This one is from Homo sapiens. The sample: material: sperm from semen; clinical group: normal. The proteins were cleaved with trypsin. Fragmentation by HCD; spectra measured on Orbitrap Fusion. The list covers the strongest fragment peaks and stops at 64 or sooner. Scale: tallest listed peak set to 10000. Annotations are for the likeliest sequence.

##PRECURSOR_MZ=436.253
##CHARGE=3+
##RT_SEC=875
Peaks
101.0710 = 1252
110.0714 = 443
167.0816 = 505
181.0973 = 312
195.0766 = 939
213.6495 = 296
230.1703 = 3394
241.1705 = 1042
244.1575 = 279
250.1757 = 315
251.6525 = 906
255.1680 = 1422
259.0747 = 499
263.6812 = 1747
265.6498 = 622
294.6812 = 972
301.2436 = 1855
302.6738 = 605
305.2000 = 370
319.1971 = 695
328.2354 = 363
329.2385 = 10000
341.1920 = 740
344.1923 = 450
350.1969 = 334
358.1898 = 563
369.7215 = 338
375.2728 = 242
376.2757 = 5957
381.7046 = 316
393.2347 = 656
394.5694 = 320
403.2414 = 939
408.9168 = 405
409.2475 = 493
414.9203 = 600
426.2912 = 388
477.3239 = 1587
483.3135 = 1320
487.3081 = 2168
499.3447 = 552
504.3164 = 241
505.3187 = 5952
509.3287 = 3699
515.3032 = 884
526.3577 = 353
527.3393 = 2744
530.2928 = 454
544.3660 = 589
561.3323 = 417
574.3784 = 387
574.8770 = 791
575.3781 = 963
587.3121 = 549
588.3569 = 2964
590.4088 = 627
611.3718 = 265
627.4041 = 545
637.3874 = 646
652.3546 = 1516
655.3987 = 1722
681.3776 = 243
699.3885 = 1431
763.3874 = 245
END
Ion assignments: 101.0710 [immonium Q]; 230.1703 [cleaved tag]; 244.1575 [y2-18(2+)]; 301.2436 [a1]; 329.2385 [b1]; 376.2757 [y1]; 381.7046 [y4-18(2+)]; 414.9203 [prec-64(3+)]; 426.2912 [b2]; 487.3081 [y2-18]; 499.3447 [a3]; 505.3187 [y2]; 509.3287 [b3-18]; 527.3393 [b3]; 588.3569 [y3-64]; 627.4041 [a4]; 637.3874 [b4-18]; 652.3546 [y3]; 655.3987 [b4]; 763.3874 [y4-17]
Sequence: (tmt)-VPTQM(ox)EK(tmt) (0.99)
PTMs: a TMT 6/10/11-plex tag on the N-terminus, oxidation on M5 and a TMT 6/10/11-plex tag on K7
Monoisotopic mass: 1305.7368 Da
Intensity explained: 62%
Backbone bonds with an ion: 6 of 6